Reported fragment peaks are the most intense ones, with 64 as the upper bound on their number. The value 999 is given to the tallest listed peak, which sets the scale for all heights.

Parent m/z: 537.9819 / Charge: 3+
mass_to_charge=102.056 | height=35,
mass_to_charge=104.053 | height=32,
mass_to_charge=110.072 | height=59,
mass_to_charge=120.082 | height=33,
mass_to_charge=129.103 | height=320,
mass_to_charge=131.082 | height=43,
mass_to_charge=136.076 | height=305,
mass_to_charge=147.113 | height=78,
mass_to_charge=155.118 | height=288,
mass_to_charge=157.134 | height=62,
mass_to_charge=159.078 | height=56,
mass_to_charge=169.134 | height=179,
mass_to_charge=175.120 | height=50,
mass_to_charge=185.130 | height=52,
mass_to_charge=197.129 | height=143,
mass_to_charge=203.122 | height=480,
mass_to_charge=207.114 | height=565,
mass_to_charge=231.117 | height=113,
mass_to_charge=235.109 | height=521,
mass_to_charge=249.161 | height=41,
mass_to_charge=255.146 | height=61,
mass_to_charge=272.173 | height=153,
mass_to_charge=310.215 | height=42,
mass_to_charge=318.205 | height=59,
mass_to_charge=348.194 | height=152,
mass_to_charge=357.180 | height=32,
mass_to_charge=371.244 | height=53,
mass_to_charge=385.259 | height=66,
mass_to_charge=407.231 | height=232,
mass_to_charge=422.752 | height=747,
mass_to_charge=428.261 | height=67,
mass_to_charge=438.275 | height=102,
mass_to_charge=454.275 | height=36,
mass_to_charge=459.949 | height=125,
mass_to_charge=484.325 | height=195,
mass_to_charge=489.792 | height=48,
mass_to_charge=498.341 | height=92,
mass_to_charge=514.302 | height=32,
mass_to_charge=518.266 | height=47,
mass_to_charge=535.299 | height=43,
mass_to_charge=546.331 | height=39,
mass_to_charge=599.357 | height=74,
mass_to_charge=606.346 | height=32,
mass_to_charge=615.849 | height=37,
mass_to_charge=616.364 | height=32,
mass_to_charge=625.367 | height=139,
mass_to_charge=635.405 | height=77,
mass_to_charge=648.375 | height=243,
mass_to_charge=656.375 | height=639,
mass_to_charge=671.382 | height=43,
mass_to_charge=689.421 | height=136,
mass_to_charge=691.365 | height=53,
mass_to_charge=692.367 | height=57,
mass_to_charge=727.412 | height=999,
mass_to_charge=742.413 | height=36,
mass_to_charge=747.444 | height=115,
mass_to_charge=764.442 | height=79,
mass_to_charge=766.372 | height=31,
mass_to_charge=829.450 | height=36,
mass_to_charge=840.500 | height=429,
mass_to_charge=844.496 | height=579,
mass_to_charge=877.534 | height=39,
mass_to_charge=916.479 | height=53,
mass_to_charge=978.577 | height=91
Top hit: AYKGTITIEHILPR
ID confidence: 99%
Mods: none
Molecular formula: C74H122N20O20
Calculated mass: 1610.9144 Da
Explained intensity: 28%
Backbone bonds with an ion: 12 of 13
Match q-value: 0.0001
Source protein: DUF262 domain-containing protein (SAMN02745219_00395, A0A1M6BD35)
Residues whose order the peaks leave open: G4-T5
Assigned peaks: 175.120: y1; 272.173: y2; 385.259: y3; 498.341: y4; 635.405: y5; 318.205: y5²⁺; 764.442: y6; 877.534: y7; 978.577: y8; 489.792: y8²⁺; 546.331: y9²⁺; 625.367: y11²⁺; 689.421: y12²⁺; 459.949: y12³⁺; 514.302: y13³⁺; 235.109: b2; 255.146: y2-NH3; 616.364: y11-H2O²⁺; 207.114: a2; 102.056: E immonium; 110.072: H immonium; 136.076: Y immonium
Likely interfering peptide: AYIAGDIVPR [z=2] - 348.194: b3; 371.244: y3; 484.325: y4; 599.357: y5; 656.375: y6; 727.412: y7; 840.500: y8

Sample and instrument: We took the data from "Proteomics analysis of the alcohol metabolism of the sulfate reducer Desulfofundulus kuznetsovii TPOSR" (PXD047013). Species: Desulfofundulus sp. TPOSR. Digestion of the proteins employed trypsin. The instrument in this experiment was Orbitrap Exploris 480; ions were fragmented by HCD.